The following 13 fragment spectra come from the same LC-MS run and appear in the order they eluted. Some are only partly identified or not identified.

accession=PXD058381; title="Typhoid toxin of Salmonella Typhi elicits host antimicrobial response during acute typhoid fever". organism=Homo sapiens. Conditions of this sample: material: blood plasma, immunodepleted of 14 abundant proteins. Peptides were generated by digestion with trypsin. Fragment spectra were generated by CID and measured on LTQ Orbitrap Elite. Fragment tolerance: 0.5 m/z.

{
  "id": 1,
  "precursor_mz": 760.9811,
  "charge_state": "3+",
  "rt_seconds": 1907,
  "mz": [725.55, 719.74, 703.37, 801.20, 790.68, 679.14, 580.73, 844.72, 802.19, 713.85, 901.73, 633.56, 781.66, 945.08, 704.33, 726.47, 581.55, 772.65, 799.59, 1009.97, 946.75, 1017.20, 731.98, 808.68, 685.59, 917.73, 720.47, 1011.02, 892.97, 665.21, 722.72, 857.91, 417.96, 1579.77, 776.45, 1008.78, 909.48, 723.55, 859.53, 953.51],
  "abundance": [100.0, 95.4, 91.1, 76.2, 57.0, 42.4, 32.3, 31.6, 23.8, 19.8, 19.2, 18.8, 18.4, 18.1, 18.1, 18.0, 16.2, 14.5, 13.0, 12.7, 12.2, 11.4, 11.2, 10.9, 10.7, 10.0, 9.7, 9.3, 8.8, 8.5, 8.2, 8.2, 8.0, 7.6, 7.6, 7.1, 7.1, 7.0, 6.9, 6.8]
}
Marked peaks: no assignments
Best candidate: not identified

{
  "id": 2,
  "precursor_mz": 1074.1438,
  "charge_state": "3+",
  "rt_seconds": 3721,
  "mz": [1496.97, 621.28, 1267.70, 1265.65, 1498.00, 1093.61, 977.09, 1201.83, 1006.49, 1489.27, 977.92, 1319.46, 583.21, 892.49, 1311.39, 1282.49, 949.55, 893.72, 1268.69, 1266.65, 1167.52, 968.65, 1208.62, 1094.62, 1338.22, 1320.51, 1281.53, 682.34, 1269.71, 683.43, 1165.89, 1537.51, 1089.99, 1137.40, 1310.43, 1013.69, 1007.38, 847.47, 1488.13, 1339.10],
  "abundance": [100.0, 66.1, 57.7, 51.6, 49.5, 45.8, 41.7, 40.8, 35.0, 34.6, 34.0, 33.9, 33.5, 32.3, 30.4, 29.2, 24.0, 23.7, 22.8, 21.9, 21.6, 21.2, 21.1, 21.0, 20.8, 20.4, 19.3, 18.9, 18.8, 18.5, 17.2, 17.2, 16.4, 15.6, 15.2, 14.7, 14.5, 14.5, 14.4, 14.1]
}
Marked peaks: y29++ = 1496.97, b12 = 1267.70, y12 = 1265.65, y10 = 1093.61, y24++ = 1201.83, y9 = 1006.49, b27++ = 1319.46, y4 = 583.21, y7 = 892.49, y25++ = 1282.49, y8 = 949.55, b12 iso1 = 1268.69, y12 iso1 = 1266.65, y19-H2O++ = 968.65, y11 = 1208.62, y10 iso1 = 1094.62, y5 = 682.34, b30++ = 1537.51, y9 iso1 = 1007.38
Best candidate: VQSTELC[+57.0215]AGHLAGGTDSC[+57.0215]Q[-17.0265]GDSGGPLVC[+57.0215]FEK
ID confidence: doubtful, 35%

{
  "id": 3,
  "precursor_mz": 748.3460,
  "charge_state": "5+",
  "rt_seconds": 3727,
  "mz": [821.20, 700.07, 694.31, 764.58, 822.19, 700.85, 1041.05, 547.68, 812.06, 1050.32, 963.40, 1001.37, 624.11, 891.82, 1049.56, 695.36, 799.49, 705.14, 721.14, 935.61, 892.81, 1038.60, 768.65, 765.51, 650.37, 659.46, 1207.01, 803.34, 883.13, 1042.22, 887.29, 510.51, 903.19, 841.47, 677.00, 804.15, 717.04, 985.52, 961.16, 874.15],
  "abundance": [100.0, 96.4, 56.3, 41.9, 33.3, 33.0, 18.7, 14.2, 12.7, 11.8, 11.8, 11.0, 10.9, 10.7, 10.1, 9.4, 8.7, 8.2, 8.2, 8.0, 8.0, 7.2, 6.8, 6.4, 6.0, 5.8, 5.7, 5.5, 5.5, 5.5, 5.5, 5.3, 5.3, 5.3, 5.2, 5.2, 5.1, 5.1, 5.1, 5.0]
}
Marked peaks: b16++ = 821.20, y19+++ = 700.07, b15++ = 764.58, y15++ or b16-H2O++ = 812.06, b27+++ = 963.40, y18++ = 1001.37, y17+++ or b18+++ = 624.11, y16++ or y25+++ = 891.82, b13++ = 659.46, b8 = 841.47
Best candidate: DHSHGPPLPQGPPPLLPMSC[+57.0215]SSC[+57.0215]QHATFGTN[+0.9840]GAQR
ID confidence: leaning, 75%
Alternatives: DHSHGPPLPQGPPPLLPMSC[+57.0215]SSC[+57.0215]QHATFGTNGAQ[+0.9840]R, doubtful, 5%; DHSHGPPLPQGPPPLLPMSC[+57.0215]SSC[+57.0215]Q[+0.9840]HATFGTNGAQR, doubtful, 5%

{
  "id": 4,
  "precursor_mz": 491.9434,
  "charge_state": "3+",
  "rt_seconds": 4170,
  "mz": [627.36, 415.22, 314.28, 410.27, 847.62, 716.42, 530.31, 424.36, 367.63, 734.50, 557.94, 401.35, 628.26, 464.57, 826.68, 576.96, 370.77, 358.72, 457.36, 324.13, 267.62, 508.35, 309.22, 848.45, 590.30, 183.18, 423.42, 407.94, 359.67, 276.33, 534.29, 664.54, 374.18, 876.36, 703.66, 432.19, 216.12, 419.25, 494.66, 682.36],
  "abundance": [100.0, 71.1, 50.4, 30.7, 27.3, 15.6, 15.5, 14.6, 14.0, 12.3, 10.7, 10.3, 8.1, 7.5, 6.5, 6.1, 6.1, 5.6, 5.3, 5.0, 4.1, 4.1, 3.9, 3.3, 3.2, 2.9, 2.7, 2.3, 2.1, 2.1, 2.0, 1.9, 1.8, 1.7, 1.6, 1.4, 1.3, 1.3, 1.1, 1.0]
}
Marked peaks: y5 = 627.36, b7-H2O++ = 415.22, y5++ = 314.28, b7 = 847.62, b6-H2O = 716.42, y4 = 530.31, b7++ = 424.36, b6++ = 367.63, b6 = 734.50, y3 = 401.35, y5 iso1 = 628.26, y10++ = 576.96, y6++ = 370.77, b5++ = 324.13, b4++ = 267.62, b7 iso1 = 848.45, b4 = 534.29, b3 = 419.25
Best candidate: [+27.9949]-RHPDLSIPELLR
ID confidence: leaning, 80%

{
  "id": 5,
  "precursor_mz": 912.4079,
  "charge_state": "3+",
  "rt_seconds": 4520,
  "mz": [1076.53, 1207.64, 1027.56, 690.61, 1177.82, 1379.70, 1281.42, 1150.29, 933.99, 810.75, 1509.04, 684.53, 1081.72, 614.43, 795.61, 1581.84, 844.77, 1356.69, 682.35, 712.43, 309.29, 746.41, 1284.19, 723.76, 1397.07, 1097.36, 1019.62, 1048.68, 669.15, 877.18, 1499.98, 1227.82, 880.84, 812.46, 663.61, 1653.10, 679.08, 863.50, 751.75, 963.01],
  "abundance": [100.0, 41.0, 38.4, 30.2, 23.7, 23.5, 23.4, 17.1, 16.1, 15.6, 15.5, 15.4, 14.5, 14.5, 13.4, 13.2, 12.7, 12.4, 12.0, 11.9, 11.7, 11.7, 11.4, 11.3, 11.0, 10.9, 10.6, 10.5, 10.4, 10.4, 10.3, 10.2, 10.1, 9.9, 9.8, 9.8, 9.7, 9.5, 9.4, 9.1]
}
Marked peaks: b20++ = 1207.64, b17++ = 1027.56, y11++ = 690.61, y11 = 1379.70, b21++ = 1281.42, b10++ = 614.43, y6 or y13-H2O++ = 795.61, b11 = 1356.69, y5 = 682.35, y14-H2O++ = 877.18, b11++ = 679.08
Best candidate: HQPQEFPTYVEPT[+27.9949]NDEIC[+57.0215]EAFR
ID confidence: doubtful, 35%

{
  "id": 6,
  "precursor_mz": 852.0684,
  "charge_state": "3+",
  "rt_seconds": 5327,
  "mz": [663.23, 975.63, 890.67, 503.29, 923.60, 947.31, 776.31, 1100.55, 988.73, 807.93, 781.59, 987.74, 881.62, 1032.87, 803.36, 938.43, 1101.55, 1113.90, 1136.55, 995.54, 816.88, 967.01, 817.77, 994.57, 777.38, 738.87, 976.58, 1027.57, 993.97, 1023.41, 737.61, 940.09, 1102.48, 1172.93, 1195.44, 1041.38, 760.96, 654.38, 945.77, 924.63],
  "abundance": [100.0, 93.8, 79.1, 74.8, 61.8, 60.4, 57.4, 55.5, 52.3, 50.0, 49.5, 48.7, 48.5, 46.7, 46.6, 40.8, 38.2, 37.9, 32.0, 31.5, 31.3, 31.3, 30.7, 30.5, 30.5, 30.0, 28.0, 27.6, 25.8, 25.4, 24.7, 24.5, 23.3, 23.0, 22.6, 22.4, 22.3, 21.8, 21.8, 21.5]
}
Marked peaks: y17++ = 975.63, y15++ = 890.67, y16++ = 947.31, y19++ = 1113.90, y18-H2O++ or y18-NH3++ = 1023.41, y20++ or b20-H2O++ = 1195.44
Best candidate: [+27.9949]-HYYIGIIETTWDYASDHGEKK
ID confidence: tentative, 40%

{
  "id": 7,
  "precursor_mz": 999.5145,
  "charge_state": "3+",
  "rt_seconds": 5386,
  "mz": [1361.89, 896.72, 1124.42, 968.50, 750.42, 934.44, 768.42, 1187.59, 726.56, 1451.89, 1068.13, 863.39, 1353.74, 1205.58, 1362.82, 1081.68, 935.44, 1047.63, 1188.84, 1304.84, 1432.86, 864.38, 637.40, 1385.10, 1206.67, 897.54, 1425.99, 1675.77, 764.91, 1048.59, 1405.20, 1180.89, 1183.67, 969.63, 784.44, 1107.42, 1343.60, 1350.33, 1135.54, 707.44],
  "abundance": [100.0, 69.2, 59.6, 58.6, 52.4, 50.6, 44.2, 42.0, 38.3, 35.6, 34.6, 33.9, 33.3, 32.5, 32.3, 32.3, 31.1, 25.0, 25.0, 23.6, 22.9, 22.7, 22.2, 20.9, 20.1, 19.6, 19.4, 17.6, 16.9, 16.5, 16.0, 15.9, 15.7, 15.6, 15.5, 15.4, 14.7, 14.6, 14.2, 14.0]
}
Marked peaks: b26++ = 1361.89, y15++ = 896.72, y20++ = 1124.42, y8 = 968.50, b8 = 750.42, b10 = 934.44, y6 = 768.42, b13-H2O = 1187.59, y12++ = 726.56, y12 = 1451.89, b9 = 863.39, b13 = 1205.58, y9 = 1081.68, b10 iso1 = 935.44, b11 = 1047.63, b9 iso1 = 864.38, b7 = 637.40, y26++ = 1385.10, b13 iso1 = 1206.67, b27++ = 1425.99, b11 iso1 = 1048.59, y21++ = 1180.89, b23++ = 1183.67, y8 iso1 = 969.63, b15-H2O++ = 707.44
Best candidate: [+27.9949]-QAAGSGHLLALGTPENPSWLSLHLQDQK
ID confidence: fairly confident, 90%
Modifications: formylation on the N-terminus
Theoretical neutral mass: 2995.5152 Da
Share of listed intensity explained: 74%

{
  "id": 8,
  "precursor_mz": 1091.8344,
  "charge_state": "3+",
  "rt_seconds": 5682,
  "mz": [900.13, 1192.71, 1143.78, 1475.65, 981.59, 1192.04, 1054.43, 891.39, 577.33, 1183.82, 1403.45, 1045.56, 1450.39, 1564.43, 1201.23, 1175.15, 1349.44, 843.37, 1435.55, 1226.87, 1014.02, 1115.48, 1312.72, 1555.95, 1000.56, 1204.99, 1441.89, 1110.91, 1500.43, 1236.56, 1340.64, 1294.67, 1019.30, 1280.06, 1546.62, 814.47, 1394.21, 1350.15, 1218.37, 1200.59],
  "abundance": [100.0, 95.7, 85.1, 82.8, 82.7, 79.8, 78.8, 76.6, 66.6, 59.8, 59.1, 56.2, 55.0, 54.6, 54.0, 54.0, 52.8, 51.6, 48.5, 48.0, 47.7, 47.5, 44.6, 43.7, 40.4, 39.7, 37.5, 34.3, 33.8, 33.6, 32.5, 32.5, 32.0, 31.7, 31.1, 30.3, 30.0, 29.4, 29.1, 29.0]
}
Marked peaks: y15++ = 900.13, y20++ = 1143.78, b15 = 1475.65, y16++ = 981.59, b23++ = 1192.04, y8 = 1054.43, y7 = 891.39, y5 = 577.33, y25++ = 1403.45, b11 = 1045.56, b27++ = 1450.39, b29++ = 1564.43, b25++ = 1349.44, y14++ = 843.37, y12 = 1435.55, y19++ = 1115.48, b14 = 1312.72, b22++ = 1110.91, y22++ = 1236.56, b14-H2O = 1294.67, y23++ = 1280.06, y25-H2O++ = 1394.21, y21++ = 1200.59
Best candidate: SLGPNSC[+57.0215]SANGPGLYLIHGPNLYC[+47.9847]YSDVEK
ID confidence: fairly confident, 85%
Modifications: carbamidomethylation on C7 and trioxidation on C24
Theoretical neutral mass: 3272.4754 Da
Share of listed intensity explained: 64%

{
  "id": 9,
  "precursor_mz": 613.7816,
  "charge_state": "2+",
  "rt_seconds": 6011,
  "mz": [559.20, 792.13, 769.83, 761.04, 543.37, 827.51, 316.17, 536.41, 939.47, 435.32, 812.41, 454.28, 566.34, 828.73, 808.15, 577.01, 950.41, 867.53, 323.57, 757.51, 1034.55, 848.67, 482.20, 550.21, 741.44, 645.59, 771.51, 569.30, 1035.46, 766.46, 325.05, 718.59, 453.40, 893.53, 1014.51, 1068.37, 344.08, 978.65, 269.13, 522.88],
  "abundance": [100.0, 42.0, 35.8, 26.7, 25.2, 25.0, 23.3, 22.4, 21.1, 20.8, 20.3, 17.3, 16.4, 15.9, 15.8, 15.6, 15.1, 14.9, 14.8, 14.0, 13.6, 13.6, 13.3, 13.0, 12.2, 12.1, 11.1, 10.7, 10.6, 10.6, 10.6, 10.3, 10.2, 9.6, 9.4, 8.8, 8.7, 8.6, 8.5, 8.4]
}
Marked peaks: b6 = 792.13, y6 = 827.51, b7 = 939.47, y3 = 435.32, y4 = 566.34, b8-H2O = 1034.55, b8-H2O iso1 = 1035.46, b2-H2O = 269.13
Best candidate: [+27.9949]-EELC[+57.0215]TMFIR
ID confidence: leaning, 80%

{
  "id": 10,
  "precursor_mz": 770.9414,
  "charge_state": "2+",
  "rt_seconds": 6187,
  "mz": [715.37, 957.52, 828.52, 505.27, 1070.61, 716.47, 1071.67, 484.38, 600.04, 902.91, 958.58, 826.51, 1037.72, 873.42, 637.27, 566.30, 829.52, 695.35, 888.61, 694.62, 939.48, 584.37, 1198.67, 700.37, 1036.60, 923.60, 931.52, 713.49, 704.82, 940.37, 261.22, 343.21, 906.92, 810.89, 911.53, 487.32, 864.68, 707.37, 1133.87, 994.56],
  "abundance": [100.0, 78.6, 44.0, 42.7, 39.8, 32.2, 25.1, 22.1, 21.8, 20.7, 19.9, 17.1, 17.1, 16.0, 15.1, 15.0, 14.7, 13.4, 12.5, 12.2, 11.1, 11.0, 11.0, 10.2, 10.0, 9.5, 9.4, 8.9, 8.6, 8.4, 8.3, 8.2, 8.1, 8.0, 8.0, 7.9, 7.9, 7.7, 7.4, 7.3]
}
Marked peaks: y7 = 715.37, y9 = 957.52, y8 = 828.52, y5 = 505.27, y10 = 1070.61, y7 iso1 = 716.47, y10 iso1 = 1071.67, y11++ = 600.04, y9 iso1 = 958.58, b7 = 826.51, b5-H2O = 566.30, y8 iso1 = 829.52, b6-H2O = 695.35, y9-H2O = 939.48, b5 = 584.37, y11 = 1198.67, y13++ = 700.37, b9 = 1036.60, b8 = 923.60, b6 = 713.49, y9-H2O iso1 = 940.37, y3 = 261.22, b3 = 343.21, y5-H2O = 487.32
Best candidate: [+27.9949]-NSLKIEIPLPFGGK
ID confidence: fairly confident, 85%
Modifications: formylation on the N-terminus
Theoretical neutral mass: 1539.8661 Da
Share of listed intensity explained: 75%

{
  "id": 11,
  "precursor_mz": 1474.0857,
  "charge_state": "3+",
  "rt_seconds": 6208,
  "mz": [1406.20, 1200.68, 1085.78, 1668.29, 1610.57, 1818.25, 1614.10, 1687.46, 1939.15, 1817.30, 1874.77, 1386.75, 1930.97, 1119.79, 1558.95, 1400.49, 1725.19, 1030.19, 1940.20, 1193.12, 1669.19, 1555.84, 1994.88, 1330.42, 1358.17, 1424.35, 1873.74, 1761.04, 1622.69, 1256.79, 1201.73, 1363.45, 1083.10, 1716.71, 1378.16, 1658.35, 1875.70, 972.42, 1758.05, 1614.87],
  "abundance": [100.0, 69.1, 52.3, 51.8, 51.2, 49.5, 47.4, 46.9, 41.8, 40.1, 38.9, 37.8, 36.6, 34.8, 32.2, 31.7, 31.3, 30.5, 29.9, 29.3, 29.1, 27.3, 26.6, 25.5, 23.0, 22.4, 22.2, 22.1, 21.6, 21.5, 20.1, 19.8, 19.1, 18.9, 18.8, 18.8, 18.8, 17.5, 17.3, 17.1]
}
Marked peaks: y37+++ = 1406.20, y10 = 1200.68, y9 = 1085.78, b30++ = 1668.29, b29++ = 1610.57, y30++ = 1687.46, b33++ or y32++ = 1817.30, y33++ = 1874.77, y25++ = 1386.75, b35++ = 1930.97, y28++ = 1558.95, b31++ = 1725.19, y21++ = 1193.12, y13-H2O = 1555.84, b26++ = 1424.35, b34++ = 1873.74, y29++ = 1622.69, y23++ = 1256.79, y10 iso1 = 1201.73, b19++ = 1083.10, y8 = 972.42
Best candidate: GFPIKEDFLEQSEQLFGAKPVSLTGKQ[+0.9840]EDDLANINQWVK
ID confidence: leaning, 70%

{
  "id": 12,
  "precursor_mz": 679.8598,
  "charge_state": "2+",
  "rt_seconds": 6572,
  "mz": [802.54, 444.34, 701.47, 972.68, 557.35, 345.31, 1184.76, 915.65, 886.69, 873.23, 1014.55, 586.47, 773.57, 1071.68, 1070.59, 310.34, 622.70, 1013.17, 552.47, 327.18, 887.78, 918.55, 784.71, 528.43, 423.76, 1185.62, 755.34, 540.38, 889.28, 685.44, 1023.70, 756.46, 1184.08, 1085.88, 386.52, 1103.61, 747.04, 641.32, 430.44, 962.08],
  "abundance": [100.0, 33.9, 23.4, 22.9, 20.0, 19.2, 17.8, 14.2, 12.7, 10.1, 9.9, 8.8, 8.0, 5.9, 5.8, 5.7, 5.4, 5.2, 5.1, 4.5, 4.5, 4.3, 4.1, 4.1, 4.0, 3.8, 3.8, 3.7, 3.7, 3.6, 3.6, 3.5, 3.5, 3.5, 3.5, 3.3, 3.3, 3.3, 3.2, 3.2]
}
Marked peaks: y7 = 802.54, b4 = 444.34, y6 = 701.47, y9 = 972.68, b5 = 557.35, y3 = 345.31, b11 = 1184.76, y8 = 915.65, b8 = 886.69, b9 = 1014.55, y5 = 586.47, b7 = 773.57, b10 = 1071.68, y10++ = 552.47, b8 iso1 = 887.78, b11 iso1 = 1185.62, b5-NH3 = 540.38, y10 = 1103.61, b6-NH3 = 641.32
Best candidate: [+27.9949]-LNMGITDLQGLR
ID confidence: fairly confident, 85%
Modifications: formylation on the N-terminus
Theoretical neutral mass: 1357.7024 Da
Share of listed intensity explained: 78%

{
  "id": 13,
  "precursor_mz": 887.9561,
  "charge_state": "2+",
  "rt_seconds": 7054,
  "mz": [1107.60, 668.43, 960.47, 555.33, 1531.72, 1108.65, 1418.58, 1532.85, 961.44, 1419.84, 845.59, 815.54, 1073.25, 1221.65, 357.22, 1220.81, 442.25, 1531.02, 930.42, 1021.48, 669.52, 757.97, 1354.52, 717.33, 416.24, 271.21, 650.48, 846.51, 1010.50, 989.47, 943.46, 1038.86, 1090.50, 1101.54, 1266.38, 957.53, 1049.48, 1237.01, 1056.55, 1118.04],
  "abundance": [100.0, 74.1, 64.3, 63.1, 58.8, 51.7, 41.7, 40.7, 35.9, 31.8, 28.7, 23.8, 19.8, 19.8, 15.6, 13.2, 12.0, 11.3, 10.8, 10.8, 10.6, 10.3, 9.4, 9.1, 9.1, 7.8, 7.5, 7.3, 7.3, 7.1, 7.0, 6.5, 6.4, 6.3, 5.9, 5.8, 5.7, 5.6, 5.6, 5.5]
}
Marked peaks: y9 = 1107.60, b6 = 668.43, y8 = 960.47, b5 = 555.33, b13 = 1531.72, y9 iso1 = 1108.65, b12 = 1418.58, b13 iso1 = 1532.85, y8 iso1 = 961.44, y7 = 845.59, b7 = 815.54, y3 = 357.22, y10 = 1220.81, b4 = 442.25, b8 = 930.42, b6 iso1 = 669.52, b2 = 271.21, b6-H2O = 650.48, y7 iso1 = 846.51, b9-NH3 = 1010.50, y8-NH3 = 943.46, y9-NH3 = 1090.50
Best candidate: [+27.9949]-IEGNLIFDPNNYLPK
ID confidence: fairly confident, 85%
Modifications: formylation on the N-terminus
Theoretical neutral mass: 1773.8938 Da
Share of listed intensity explained: 79%